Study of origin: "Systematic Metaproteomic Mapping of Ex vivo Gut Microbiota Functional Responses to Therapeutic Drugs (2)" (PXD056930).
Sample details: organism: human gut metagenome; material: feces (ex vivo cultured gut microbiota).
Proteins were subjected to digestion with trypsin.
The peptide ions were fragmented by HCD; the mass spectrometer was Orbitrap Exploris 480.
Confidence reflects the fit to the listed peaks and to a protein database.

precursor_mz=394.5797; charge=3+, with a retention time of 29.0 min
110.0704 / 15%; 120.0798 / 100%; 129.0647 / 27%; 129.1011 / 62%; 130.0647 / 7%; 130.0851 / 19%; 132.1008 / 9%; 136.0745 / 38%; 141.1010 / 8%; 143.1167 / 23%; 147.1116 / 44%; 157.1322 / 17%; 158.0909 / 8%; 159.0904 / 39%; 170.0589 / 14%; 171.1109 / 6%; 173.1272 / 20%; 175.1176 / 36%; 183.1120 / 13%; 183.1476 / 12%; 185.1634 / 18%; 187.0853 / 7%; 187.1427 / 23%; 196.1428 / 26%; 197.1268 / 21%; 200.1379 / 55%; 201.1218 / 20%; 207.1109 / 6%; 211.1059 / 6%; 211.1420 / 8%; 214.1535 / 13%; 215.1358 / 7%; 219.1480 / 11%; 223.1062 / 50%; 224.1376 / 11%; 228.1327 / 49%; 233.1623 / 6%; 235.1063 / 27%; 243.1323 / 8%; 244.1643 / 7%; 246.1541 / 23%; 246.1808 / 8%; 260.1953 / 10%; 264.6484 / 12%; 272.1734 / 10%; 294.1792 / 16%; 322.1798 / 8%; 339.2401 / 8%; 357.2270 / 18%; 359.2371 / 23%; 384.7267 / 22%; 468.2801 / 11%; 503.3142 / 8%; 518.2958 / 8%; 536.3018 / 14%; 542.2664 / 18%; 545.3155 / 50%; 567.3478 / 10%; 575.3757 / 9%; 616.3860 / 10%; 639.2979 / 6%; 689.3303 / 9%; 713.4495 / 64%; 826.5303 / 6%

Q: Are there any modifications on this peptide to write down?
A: The answer is no.

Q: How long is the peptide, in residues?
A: A total of 11 residues.

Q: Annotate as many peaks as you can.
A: 129.0647 = b2, 129.1011 = y1-H2O, 130.0851 = y1-NH3, 147.1116 = y1, 214.1535 = a3, 224.1376 = b3-H2O, 246.1808 = y2, 357.2270 = y6 2+, 503.3142 = y4, 713.4495 = y6, 826.5303 = y7

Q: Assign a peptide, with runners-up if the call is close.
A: GAINIPLKEVK
Match confidence: 99%

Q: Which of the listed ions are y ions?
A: y1, y2, y4, y6 and y7.

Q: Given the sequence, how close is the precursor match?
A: The calculated m/z comes out at 394.5799, for an error of -0.6 ppm.

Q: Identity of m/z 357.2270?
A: m/z 357.2270 represents y6 2+, namely the last 6 residues (PLKEVK), charge 2+.